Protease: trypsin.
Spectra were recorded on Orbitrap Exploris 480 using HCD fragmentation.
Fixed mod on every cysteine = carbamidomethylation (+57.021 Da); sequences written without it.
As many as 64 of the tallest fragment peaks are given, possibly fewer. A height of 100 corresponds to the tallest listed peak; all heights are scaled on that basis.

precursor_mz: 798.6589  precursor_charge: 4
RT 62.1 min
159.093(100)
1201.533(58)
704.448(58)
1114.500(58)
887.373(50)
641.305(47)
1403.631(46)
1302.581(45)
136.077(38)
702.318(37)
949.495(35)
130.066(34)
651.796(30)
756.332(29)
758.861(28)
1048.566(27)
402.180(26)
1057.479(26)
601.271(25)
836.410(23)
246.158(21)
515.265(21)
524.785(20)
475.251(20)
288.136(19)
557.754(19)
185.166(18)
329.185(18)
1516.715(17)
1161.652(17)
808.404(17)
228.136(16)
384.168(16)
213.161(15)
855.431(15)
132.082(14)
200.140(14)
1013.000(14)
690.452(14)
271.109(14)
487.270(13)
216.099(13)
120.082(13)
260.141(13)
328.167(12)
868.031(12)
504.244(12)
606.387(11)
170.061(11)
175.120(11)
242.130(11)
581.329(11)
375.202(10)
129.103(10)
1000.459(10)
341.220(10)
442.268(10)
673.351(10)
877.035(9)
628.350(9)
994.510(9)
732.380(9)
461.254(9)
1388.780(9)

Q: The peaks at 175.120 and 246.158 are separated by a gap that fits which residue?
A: A difference of 71.038 is observed; it matches alanine (A), residue mass 71.037.

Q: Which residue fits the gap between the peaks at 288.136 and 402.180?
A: Spacing 114.044 -> asparagine (N), residue mass 114.043.

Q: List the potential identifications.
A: WTNLLPSRQFGYLVLTTSGGIMDHEEAR (fairly confident, 90%)

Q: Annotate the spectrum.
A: 120.082 [imm(F)] | 136.077 [imm(Y)] | 159.093 [imm(W)] | 175.120 [y1] | 185.166 [int(LV-CO)] | 200.140 [int(NL-CO)] | 213.161 [int(LV)] | 216.099 [int(TN)] | 228.136 [int(NL)] | 246.158 [y2] | 260.141 [a2] | 288.136 [b2] | 329.185 [int(TNL)] | 341.220 [int(NLL)] | 375.202 [y3] | 384.168 [b3-H2O] | 402.180 [b3] | 442.268 [int(TNLL)] | 487.270 [a4] | 504.244 [y4] | 515.265 [b4] | 557.754 [y10²⁺] | 601.271 [y11²⁺] | 628.350 [b5] | 641.305 [y5] | 651.796 [y12²⁺] | 673.351 [int(PSRQFG)] | 702.318 [y13²⁺] | 732.380 [b12²⁺] | 756.332 [y6] | 758.861 [y14²⁺] | 808.404 [y15²⁺] | 855.431 [y23³⁺] | 887.373 [y7] | 1000.459 [y8] | 1057.479 [y9] | 1114.500 [y10] | 1201.533 [y11] | 1302.581 [y12] | 1403.631 [y13] | 1516.715 [y14]

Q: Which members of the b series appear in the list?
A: b2, b3, b4, b5 and b12.

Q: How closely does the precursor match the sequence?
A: Theory gives m/z 798.6540; the error is then +6.1 ppm.

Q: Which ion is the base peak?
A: The peak at m/z 159.093 belongs to imm(W), i.e. the immonium ion of tryptophan.

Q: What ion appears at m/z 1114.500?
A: m/z 1114.500 corresponds to y10, i.e. the last 10 residues (GGIMDHEEAR), charge 1+.